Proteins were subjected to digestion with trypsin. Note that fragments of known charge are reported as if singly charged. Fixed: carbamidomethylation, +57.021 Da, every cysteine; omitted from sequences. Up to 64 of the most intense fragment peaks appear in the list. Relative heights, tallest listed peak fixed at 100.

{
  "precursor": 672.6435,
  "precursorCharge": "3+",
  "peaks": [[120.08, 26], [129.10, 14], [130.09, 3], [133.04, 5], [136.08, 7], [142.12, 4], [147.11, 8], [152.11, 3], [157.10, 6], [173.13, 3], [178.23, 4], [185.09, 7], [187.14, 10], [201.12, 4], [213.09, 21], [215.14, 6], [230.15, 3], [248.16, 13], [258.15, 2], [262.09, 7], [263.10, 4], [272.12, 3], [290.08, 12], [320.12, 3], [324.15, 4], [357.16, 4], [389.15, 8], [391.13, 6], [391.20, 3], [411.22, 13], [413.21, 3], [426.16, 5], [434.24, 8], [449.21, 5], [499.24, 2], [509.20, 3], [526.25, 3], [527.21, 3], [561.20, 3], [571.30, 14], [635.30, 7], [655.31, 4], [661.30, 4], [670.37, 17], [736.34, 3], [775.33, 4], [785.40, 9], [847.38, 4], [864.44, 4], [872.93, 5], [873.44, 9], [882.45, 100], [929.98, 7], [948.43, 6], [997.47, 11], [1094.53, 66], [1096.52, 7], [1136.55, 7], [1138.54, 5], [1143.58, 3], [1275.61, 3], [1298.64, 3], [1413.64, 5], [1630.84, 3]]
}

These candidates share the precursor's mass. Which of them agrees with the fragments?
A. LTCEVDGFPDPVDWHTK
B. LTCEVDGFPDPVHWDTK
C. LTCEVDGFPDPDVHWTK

Select C (LTCEVDGFPDPDVHWTK).

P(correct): 99%
Interpreted peaks: {"120.08": "imm(F)", "129.10": "y1-H2O", "130.09": "y1-NH3", "133.04": "imm(C(cam))", "147.11": "y1", "185.09": "int(PD-CO)", "187.14": "a2", "213.09": "int(PD)", "215.14": "b2", "230.15": "y2-H2O", "248.16": "y2", "262.09": "int(TC)", "272.12": "int(VDG)", "290.08": "int(CE)", "320.12": "int(DGF)", "324.15": "int(HW)", "357.16": "b3-H2O", "389.15": "int(CEV)", "391.13": "int(TCE)", "434.24": "y3", "449.21": "int(PDVH)", "499.24": "y8^2+", "571.30": "y4", "670.37": "y5", "736.34": "int(PDVHWT)", "775.33": "b7", "785.40": "y6", "864.44": "y7-H2O", "882.45": "y7", "997.47": "y8", "1094.53": "y9", "1298.64": "y11", "1413.64": "y12"}